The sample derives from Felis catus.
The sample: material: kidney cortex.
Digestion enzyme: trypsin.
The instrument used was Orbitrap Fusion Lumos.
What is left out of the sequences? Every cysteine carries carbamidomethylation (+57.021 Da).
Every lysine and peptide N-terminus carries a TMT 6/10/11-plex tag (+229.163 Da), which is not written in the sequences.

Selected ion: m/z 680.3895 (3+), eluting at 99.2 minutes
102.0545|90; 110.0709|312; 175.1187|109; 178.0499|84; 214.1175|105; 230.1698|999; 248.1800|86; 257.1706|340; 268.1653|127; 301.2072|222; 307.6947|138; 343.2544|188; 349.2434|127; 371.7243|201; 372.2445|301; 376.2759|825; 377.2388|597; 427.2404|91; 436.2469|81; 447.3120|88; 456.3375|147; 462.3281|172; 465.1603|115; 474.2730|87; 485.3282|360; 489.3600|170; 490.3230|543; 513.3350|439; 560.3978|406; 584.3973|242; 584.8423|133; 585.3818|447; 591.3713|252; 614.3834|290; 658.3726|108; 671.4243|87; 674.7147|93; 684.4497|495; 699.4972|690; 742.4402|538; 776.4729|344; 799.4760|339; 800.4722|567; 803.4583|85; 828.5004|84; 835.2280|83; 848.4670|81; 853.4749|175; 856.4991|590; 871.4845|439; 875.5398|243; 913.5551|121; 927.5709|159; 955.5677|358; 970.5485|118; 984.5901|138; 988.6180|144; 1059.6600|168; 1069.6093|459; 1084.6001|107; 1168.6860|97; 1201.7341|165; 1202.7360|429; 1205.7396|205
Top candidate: ILEVN(+0.98)GVNVEGATHK
Conf.: 99%
Elemental formula: C84[13C]8H153N21[15N]2O28; Error: +0.1 ppm; Matched intensity: 53%; Backbone bonds with an ion: 13 of 14; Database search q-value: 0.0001; Organism: Felis catus; Order not fixed by the main ion series: G11-A12
Labelled peaks: 376.2759 y1; 513.3350 y2; 257.1706 y2++; 614.3834 y3; 307.6947 y3++; 742.4402 y5; 371.7243 y5++; 871.4845 y6; 436.2469 y6++; 970.5485 y7; 1084.6001 y8; 343.2544 b1; 456.3375 b2; 585.3818 b3; 684.4497 b4; 799.4760 b5; 856.4991 b6; 955.5677 b7; 1069.6093 b8; 1168.6860 b9; 853.4749 y6-H2O; 427.2404 y6-H2O++; 828.5004 a6; 927.5709 a7; 674.7147 prec-NH3+++; 214.1175 internal-VN; 102.0545 imm E; 110.0709 imm H; 230.1698 tag ion